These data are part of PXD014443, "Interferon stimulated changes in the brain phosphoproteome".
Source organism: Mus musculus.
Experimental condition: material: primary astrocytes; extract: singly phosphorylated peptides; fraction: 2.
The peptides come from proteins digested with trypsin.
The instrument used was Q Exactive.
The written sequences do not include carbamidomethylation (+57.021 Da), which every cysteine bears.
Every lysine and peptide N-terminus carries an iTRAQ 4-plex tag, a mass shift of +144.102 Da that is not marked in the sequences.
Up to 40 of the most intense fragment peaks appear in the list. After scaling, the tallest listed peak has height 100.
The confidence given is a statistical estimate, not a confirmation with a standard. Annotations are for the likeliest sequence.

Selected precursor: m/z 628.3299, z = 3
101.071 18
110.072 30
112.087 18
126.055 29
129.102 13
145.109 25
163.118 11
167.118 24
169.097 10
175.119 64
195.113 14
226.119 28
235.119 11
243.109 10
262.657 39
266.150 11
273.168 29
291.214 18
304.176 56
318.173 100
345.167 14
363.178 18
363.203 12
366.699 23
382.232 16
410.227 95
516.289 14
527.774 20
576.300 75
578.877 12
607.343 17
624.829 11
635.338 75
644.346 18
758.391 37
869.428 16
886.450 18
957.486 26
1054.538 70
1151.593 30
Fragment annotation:
175.119 y1+
516.289 y4+
644.346 y5+
758.391 y6+
886.450 y7+
957.486 y8+
1054.538 y9+
527.774 y9++
1151.593 y10+
576.300 y10++
624.829 y11++
273.168 b1+
410.227 b2+
635.338 b4+
318.173 b4++
366.699 b5++
869.428 y7-NH3+
382.232 a2+
607.343 a4+
167.118 internal PP-CO
169.097 internal PA
195.113 internal PP
226.119 internal PQ
235.119 internal HP
243.109 internal QN
266.150 internal PPA
363.178 internal HPQ
363.203 internal PPPA
101.071 immonium Q
110.072 immonium H
112.087 immonium R-NH3
145.109 intact tag
Interpretation: QHPQPPPAQNQNQVR - confident
Modified residues: only the fixed ones
Error: -0.1 ppm
Share of listed intensity explained: 84%
Cleavages seen: 11 of 14
Protein: Zyxin (Zyx, Q62523)
Residues: 321-335
Species: Mus musculus
Observed mass: 1881.968 Da